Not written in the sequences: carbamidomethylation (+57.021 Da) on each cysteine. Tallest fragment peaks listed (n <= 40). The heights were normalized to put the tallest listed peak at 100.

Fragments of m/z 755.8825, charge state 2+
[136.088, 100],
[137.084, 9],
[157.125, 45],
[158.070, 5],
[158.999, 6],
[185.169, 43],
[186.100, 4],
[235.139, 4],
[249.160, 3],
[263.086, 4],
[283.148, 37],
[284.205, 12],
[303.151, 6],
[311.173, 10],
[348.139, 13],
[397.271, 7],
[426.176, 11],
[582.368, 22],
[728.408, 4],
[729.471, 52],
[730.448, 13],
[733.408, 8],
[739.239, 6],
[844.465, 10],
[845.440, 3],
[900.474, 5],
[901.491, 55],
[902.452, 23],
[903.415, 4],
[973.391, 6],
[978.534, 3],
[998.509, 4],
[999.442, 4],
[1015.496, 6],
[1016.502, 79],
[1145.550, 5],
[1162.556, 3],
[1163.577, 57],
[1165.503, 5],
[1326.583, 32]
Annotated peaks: {"1016.50": "y9", "1163.58": "y10", "901.49": "y8", "1326.58": "y11", "582.37": "y5", "284.21": "y2", "426.18": "internal YFD", "844.47": "y7", "397.27": "y3", "1145.55": "y10-H2O", "999.44": "y9-NH3", "998.51": "y9-H2O"}
Top hit: AIYFDGDFGQIVR(+10.01) (confidence 99%)
Modifications: a heavy SILAC label on R13
Elemental formula: C64[13C]6H101N13[15N]4O20
Calculated monoisotopic mass: 1509.7491 Da
Precursor error: +0.9 ppm
Matched intensity: 41%
Bonds covered: 8 of 12
Protein match: Elongation factor G, mitochondrial (GFM1, Q96RP9)
Protein positions: 222-234
Protein's organism: Homo sapiens
Observed mass: 1509.750 Da

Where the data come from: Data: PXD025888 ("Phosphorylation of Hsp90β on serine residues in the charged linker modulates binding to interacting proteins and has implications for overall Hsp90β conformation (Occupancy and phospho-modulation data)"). The sample derives from Homo sapiens. The mass spectrometer used for acquisition was Orbitrap Fusion.